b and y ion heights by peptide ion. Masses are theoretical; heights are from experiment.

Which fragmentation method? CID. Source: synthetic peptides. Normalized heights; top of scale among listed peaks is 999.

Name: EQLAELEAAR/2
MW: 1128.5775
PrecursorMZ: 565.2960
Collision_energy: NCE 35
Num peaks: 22
175.119 68 y1
246.156 116 y2
258.108 78 b2
280.164 1 y5 2+
317.193 527 y3
344.685 1 y6 2+
371.193 54 b3
380.203 7 y7 2+
436.745 176 y8 2+
442.230 34 b4
446.236 602 y4
500.775 11 y9 2+
559.320 363 y5
571.272 28 b5
684.356 44 b6
688.362 999 y6
759.400 605 y7
813.399 31 b7
872.484 356 y8
884.436 22 b8
955.473 25 b9
1000.542 1 y9

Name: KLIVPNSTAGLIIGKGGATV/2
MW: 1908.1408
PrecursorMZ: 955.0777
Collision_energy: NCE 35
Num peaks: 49
290.171 1 y3
347.193 2 y4
355.270 28 b3
404.214 10 y5
454.339 342 b4
491.290 7 b10 2+
493.306 4 y11 2+
532.309 47 y6
547.832 7 b11 2+
551.392 13 b5
579.348 4 y13 2+
589.330 205 y7
604.374 16 b12 2+
660.916 7 b13 2+
665.434 16 b6
689.427 5 b14 2+
702.414 173 y8
728.412 130 y16 2+
752.466 24 b7
753.474 10 b15 2+
777.946 44 y17 2+
781.985 40 b16 2+
810.496 46 b17 2+
815.499 122 y9
834.488 22 y18 2+
846.014 136 b18 2+
853.514 58 b8
891.030 57 y19 2+
896.538 144 b19 2+
924.551 99 b9
928.583 39 y10
981.573 25 b10
985.604 78 y11
1056.641 57 y12
1094.657 155 b11
1157.689 43 y13
1207.741 259 b12
1244.721 47 y14
1320.825 368 b13
1358.764 25 y15
1377.846 83 b14
1455.817 999 y16
1505.941 44 b15
1554.885 124 y17
1562.963 1 b16
1619.984 1 b17
1667.969 22 y18
1691.021 1 b18
1781.053 7 y19

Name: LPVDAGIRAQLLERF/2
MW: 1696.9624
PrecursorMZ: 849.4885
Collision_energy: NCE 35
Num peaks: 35
310.213 5 b3
322.187 38 y2
425.239 13 b4
447.264 1 b9 2+
451.230 12 y3
496.277 8 b5
511.293 10 b10 2+
553.298 26 b6
564.314 203 y4
567.835 10 b11 2+
573.343 8 y9 2+
601.854 17 y10 2+
624.377 6 b12 2+
637.372 999 y11 2+
666.382 40 b7
677.398 25 y5
688.898 17 b13 2+
694.886 72 y12 2+
744.420 28 y13 2+
766.949 188 b14 2+
792.946 69 y14 2+
805.457 106 y6
822.483 41 b8
876.494 74 y7
893.520 10 b9
1021.579 30 b10
1032.595 8 y8
1134.663 27 b11
1145.679 3 y9
1202.700 4 y10
1247.747 21 b12
1273.738 3 y11
1376.790 78 b13
1388.765 2 y12
1487.833 1 y13

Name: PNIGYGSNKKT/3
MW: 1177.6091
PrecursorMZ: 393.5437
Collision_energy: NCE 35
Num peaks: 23
124.584 2 y2 2+
188.631 3 y3 2+
212.103 387 b2
245.653 11 y4 2+
248.160 36 y2
325.187 125 b3
376.255 128 y3
382.208 543 b4
427.722 663 y8 2+
484.264 999 y9 2+
490.298 82 y4
530.283 251 b10 2+
541.285 979 y10 2+
545.272 60 b5
577.330 40 y5
602.293 32 b6
634.352 84 y6
689.325 7 b7
797.415 18 y7
803.368 5 b8
854.437 76 y8
931.463 32 b9
967.521 1 y9

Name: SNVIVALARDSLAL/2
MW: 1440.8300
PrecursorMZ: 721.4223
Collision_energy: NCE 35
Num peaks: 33
202.082 2 b2
203.139 6 y2
301.151 24 b3
316.223 25 y3
373.214 1 y7 2+
403.255 5 y4
414.235 26 b4
462.785 8 b9 2+
465.274 1 y9 2+
513.303 30 b5
518.282 16 y5
520.298 20 b10 2+
563.814 89 b11 2+
584.340 40 b6
620.356 332 b12 2+
620.885 332 y12 2+
655.875 999 b13 2+
674.383 98 y6
677.906 7 y13 2+
697.424 68 b7
745.420 123 y7
768.461 64 b8
858.504 58 y8
924.562 81 b9
929.541 78 y9
1028.610 51 y10
1039.589 29 b10
1126.621 109 b11
1141.694 21 y11
1239.706 205 b12
1240.762 113 y12
1310.743 17 b13
1354.805 1 y13

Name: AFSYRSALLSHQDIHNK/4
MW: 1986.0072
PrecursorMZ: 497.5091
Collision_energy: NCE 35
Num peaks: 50
147.113 1 y1
171.104 2 y4 3+
209.447 4 y5 3+
219.113 63 b2
252.133 2 y6 3+
256.153 17 y4 2+
261.156 7 y2
306.145 6 b3
313.158 6 b5 2+
313.666 6 y5 2+
356.674 2 b6 2+
364.525 4 y9 3+
377.696 19 y6 2+
392.193 10 b7 2+
398.215 7 y3
402.219 12 y10 3+
411.884 9 b11 3+
425.898 6 y11 3+
446.225 7 y7 2+
448.735 20 b8 2+
454.570 8 b12 3+
469.208 11 b4
489.741 71 y8 2+
505.277 1 b9 2+
506.943 7 y13 3+
511.299 8 y4
530.607 2 b14 3+
546.283 41 y9 2+
548.793 39 b10 2+
576.294 3 b15 3+
590.308 999 y15 3+
602.825 51 y10 2+
614.308 8 b16 3+
617.322 58 b11 2+
625.309 23 b5
626.326 10 y5
638.344 9 y11 2+
639.331 68 y16 3+
681.860 6 y12 2+
712.341 2 b6
738.865 8 b13 2+
754.384 6 y6
783.378 5 b7
795.407 1 b14 2+
841.442 1 y14 2+
891.443 1 y7
896.462 3 b8
920.958 1 b16 2+
958.492 1 y16 2+
1009.547 1 b9

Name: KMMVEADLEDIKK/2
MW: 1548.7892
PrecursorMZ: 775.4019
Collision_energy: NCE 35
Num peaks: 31
260.143 41 b2
275.208 78 y2
373.226 76 y6 2+
388.292 231 y3
391.183 58 b3
403.183 5 b7 2+
490.252 158 b4
503.319 168 y4
524.246 11 b9 2+
530.780 21 y9 2+
580.314 71 y10 2+
581.760 18 b10 2+
619.294 180 b5
632.361 90 y5
645.834 125 y11 2+
690.331 147 b6
702.349 70 b12 2+
711.354 999 y12 2+
745.445 505 y6
805.358 365 b7
860.472 258 y7
918.442 119 b8
931.509 462 y8
1047.485 184 b9
1060.552 644 y9
1159.620 414 y10
1162.512 761 b10
1275.596 693 b11
1290.661 492 y11
1403.691 247 b12
1421.701 281 y12

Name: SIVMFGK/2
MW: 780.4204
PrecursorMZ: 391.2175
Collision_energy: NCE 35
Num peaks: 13
147.113 1 y1
201.123 339 b2
204.134 6 y2
291.159 14 y5 2+
300.192 52 b3
347.701 5 y6 2+
351.203 20 y3
431.232 9 b4
482.243 109 y4
578.301 4 b5
581.312 999 y5
635.322 2 b6
694.396 2 y6

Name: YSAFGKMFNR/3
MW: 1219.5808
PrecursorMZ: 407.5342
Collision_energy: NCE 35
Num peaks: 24
145.085 1 y2 2+
175.119 13 y1
218.619 4 y3 2+
251.103 188 b2
284.139 29 y4 2+
289.162 16 y2
322.140 13 b3
327.666 10 b6 2+
348.187 15 y5 2+
376.697 132 y6 2+
436.230 41 y3
450.231 210 y7 2+
466.720 3 b8 2+
469.208 11 b4
485.750 999 y8 2+
523.742 4 b9 2+
526.230 13 b5
529.266 582 y9 2+
567.271 42 y4
654.325 14 b6
695.366 1 y5
752.387 10 y6
785.365 1 b7
899.456 1 y7